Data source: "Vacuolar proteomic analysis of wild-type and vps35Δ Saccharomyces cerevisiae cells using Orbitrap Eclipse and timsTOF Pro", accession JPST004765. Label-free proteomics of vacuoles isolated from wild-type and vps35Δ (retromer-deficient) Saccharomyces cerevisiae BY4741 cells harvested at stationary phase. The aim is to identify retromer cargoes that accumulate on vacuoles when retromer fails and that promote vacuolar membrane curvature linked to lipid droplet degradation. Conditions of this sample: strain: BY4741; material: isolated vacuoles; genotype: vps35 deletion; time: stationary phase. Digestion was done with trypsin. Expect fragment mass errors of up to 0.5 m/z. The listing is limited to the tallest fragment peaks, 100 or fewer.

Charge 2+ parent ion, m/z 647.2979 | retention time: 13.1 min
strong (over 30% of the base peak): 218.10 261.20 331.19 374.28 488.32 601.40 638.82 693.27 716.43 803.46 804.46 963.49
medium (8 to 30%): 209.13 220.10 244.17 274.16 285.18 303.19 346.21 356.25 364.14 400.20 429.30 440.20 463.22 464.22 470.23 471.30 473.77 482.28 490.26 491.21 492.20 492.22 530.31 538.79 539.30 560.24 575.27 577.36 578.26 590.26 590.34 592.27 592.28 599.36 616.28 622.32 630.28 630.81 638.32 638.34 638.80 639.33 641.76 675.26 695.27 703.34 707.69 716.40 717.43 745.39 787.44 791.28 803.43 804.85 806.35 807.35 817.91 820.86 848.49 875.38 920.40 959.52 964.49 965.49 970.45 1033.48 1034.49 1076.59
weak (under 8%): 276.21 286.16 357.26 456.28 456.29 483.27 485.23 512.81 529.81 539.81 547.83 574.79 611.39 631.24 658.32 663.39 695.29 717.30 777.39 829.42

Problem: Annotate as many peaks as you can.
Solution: 261.20 [y2] | 374.28 [y3] | 488.32 [y4] | 601.40 [y5] | 716.43 [y6] | 803.46 [y7] | 963.49 [y8] | 482.28 [y8(2+)] | 1076.59 [y9] | 538.79 [y9(2+)] | 218.10 [b2] | 331.19 [b3] | 491.21 [b4] | 578.26 [b5] | 693.27 [b6] | 806.35 [b7] | 920.40 [b8] | 1033.48 [b9] | 244.17 [y2-17] | 356.25 [y3-18] | 471.30 [y4-17] | 529.81 [y9-18(2+)] | 560.24 [b5-18] | 675.26 [b6-18] | 303.19 [a3] | 463.22 [a4] | 638.34 [parent-18(2+)] | 717.30 [y6 iso1] | 804.46 [y7 iso1] | 807.35 [b7 iso1] | 964.49 [y8 iso1]

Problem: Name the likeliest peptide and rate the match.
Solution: C[Carbamidomethyl]GLC[Carbamidomethyl]SDININK, probability 0.99

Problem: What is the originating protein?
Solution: Vacuolar membrane protein PEP3 (PEP3, P27801), residues 891 to 901.

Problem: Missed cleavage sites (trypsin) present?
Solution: It has none.

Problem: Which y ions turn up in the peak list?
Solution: y2, y3, y4, y5, y6, y7, y8 and y9.

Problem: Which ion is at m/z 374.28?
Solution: m/z 374.28 is y3: the last 3 residues (INK), charge 1+.